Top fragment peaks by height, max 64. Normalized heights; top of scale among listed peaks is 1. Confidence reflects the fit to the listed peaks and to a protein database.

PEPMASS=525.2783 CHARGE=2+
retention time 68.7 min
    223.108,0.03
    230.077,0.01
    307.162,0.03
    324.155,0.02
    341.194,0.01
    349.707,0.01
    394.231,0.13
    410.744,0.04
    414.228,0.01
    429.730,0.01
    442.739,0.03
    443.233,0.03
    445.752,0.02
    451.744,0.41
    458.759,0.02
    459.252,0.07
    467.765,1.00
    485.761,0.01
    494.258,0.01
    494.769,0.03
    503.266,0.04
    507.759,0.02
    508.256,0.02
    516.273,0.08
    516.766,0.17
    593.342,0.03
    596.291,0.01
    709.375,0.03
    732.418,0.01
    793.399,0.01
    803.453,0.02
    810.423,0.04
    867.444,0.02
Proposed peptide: DNARRLTGF
Probability: 99%
Other possibilities: none found
Modified residues: none; Formula: C44H72N16O14; Monoisotopic mass: 1048.5414 Da; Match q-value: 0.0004; From protein: Glutamine synthetase (GLUL, P15104); Protein's organism: Homo sapiens; Order taken from the database: A3-R4
Annotation:
y8++ 467.77
prec-NH3++ 516.77
prec-H2O++ 516.27
y8-NH3++ 459.25
b7-NH3 810.42
y7++ 410.74
y2 223.11
b6-NH3 709.38
y5 593.34
b8++ 442.74
b5++ 307.16
y7-NH3 803.45
y8-H2O++ 458.76
b8-NH3 867.44
y3 324.16
b2 230.08
y6-NH3 732.42
b7++ 414.23
b5-NH3 596.29

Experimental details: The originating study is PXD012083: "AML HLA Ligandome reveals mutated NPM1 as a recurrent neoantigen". The analysed material came from Homo sapiens. Conditions of this sample: material: peripheral blood mononuclear cells; clinical group: acute myeloid leukemia; extract: HLA-bound peptides (immunoprecipitation). The samples were not digested with a protease. The peptide ions were fragmented by CID.